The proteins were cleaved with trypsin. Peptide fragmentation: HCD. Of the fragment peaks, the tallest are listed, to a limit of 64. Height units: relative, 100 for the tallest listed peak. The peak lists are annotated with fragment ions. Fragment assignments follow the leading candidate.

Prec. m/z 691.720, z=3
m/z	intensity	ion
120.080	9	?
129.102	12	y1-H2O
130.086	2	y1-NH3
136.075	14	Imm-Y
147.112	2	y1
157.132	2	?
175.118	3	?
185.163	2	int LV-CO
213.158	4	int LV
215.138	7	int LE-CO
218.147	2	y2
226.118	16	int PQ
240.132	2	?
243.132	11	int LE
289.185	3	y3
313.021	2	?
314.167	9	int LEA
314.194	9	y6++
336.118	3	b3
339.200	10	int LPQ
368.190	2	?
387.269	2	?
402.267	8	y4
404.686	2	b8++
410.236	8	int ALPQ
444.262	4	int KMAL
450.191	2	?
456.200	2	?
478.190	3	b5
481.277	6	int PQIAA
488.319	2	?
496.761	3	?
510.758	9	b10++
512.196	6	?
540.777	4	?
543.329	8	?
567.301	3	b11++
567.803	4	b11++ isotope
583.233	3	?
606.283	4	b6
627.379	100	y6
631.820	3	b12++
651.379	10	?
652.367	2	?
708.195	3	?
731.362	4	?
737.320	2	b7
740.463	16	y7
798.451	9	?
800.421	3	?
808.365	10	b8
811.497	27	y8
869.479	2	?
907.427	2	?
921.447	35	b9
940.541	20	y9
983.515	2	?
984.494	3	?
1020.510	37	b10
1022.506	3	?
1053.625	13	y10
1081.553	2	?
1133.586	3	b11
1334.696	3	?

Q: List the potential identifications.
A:
  YGDAAKMALVLEALPQIAAK (fairly high, 90%)

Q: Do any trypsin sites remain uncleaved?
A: Cleavage was missed after K6, for a total of 1.

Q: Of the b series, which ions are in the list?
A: b3, b5, b6, b7, b8, b9, b10, b11 and b12.